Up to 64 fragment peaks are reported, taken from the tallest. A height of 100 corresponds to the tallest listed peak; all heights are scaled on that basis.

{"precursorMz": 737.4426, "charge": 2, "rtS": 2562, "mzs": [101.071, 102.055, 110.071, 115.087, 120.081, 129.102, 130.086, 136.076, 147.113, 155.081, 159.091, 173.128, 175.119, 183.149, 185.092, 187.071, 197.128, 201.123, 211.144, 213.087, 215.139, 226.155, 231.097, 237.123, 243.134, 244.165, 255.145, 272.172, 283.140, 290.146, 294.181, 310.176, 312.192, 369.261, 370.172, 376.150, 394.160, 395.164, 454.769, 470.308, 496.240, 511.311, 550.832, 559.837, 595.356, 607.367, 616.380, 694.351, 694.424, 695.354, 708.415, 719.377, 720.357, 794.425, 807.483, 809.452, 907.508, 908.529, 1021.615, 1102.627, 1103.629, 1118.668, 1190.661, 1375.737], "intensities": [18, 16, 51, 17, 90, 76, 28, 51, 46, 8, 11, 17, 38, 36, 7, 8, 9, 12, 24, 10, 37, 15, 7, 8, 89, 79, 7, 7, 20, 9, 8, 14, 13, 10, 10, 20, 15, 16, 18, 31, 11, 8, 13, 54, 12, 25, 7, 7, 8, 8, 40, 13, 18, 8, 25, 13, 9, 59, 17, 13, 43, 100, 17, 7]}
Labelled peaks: [(175.119, "y1"), (470.308, "y4"), (607.367, "y5"), (708.415, "y6"), (807.483, "y7"), (908.529, "y8"), (454.769, "y8++"), (1021.615, "y9"), (511.311, "y9++"), (1118.668, "y10"), (559.837, "y10++"), (616.380, "y11++"), (243.134, "b2"), (550.832, "y10-H2O++"), (215.139, "a2"), (294.181, "internal PLT-H2O"), (312.192, "internal PLT"), (102.055, "E immonium"), (110.071, "H immonium")]
Peptide: LEIPLTVTHPVVR [99%]
PTMs: none
Chemical formula: C68H116N18O18
Calculated mass: 1472.8715 Da
Precursor error: -0.6 ppm
Share of listed intensity explained: 42%
Backbone bonds with an ion: 9 of 12
Source protein: Alpha-2-macroglobulin (A2M, P01023)
Position in protein: 1110-1122
Measured neutral mass: 1472.871 Da

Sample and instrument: The study covers Homo sapiens and Mycobacterium tuberculosis H37Rv. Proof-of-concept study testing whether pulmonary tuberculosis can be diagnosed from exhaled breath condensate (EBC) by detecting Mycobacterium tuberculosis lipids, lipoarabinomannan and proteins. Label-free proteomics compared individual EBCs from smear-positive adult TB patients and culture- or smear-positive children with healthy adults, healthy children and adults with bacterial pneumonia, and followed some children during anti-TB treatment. Conditions of this sample: material: exhaled breath condensate; extract: total protein, trypsin digest. Proteolytic enzyme: trypsin. Data acquired on Q Exactive HF-X.